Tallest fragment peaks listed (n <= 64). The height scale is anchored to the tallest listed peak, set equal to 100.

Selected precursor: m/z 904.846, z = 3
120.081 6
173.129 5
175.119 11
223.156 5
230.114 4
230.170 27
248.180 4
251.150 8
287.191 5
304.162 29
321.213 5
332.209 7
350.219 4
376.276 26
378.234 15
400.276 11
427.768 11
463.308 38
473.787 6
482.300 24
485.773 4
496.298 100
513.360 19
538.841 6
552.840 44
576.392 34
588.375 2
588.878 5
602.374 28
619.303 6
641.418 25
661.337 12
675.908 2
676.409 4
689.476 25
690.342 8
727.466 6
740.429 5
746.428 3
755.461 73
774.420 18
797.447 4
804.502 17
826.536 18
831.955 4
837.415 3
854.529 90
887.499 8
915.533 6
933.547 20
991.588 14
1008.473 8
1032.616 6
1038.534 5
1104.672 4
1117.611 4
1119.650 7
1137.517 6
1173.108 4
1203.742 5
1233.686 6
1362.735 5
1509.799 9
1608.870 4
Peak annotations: Imm-F 120.081 | y2-H2O++ 223.156 | tag ion 230.170 | internal HL 251.150 | b1 287.191 | internal VHL 350.219 | y1 376.276 | b2 400.276 | y2 463.308 | b7++ 496.298 | b3 513.360 | b8++ 552.840 | y3 576.392 | b9++ 602.374 | b4 641.418 | b10++ 675.908 | y4 689.476 | a5 727.466 | b11++ 740.429 | b5 755.461 | b12++ 797.447 | y5 804.502 | a6 826.536 | b13-H2O++ 831.955 | b6 854.529 | y6-H2O 915.533 | y6 933.547 | b7 991.588 | y7 1032.616 | b8 1104.672 | y8 1119.650 | b9 1203.742 | y9 1233.686 | y10 1362.735 | y11 1509.799 | y12 1608.870
Potential peptides:
#1 [TMT6plex]-GLLQNVHLVFENSVEDILSK[TMT6plex] [secure]
Theoretical neutral mass: 2711.5264 Da
Share of listed intensity explained: 76%
Source protein: Thrombospondin-2 (THBS2, P35442)
Residues: 204-223
Species: Homo sapiens
Order not fixed by the main ion series: none

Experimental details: The sample derives from Homo sapiens. Enzymatic digestion was performed using trypsin. Precursors were fragmented using HCD; instrument: Q Exactive.